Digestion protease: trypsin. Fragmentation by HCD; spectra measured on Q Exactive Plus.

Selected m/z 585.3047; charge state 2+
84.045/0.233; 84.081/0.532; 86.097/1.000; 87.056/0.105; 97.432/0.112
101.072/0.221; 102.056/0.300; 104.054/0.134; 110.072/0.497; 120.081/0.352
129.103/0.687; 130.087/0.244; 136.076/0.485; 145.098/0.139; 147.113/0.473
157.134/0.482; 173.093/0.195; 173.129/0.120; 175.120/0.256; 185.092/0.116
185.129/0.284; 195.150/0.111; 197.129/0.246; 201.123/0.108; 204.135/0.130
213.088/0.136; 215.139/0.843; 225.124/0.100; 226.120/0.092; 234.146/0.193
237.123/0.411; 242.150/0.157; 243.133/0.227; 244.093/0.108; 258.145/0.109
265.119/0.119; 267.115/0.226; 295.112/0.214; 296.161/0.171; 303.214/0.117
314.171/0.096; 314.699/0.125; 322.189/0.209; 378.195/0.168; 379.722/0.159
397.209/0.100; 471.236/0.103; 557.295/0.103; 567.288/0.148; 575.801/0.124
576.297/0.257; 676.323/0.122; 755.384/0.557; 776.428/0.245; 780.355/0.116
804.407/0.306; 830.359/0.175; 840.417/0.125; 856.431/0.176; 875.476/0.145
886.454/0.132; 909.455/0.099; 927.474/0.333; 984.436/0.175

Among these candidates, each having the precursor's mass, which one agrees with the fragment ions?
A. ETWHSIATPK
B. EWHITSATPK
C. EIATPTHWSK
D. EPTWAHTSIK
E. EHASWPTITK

C. How many b and y ions does each candidate match? 1 for A, 1 for B, 8 for C, 1 for D and 1 for E.

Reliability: confident
Interpreted peaks: 84.045: immonium E-H2O; 84.081: immonium K-NH3; 86.097: immonium L/I; 102.056: a1; 110.072: immonium H; 129.103: y1-H2O; 130.087: y1-NH3; 147.113: y1; 215.139: a2; 225.124: b2-H2O; 234.146: y2; 243.133: b2; 296.161: b3-H2O; 314.171: b3; 378.195: y6^2+; 397.209: b4-H2O; 576.297: parent-H2O^2+; 755.384: y6; 856.431: y7; 909.455: y8-H2O; 927.474: y8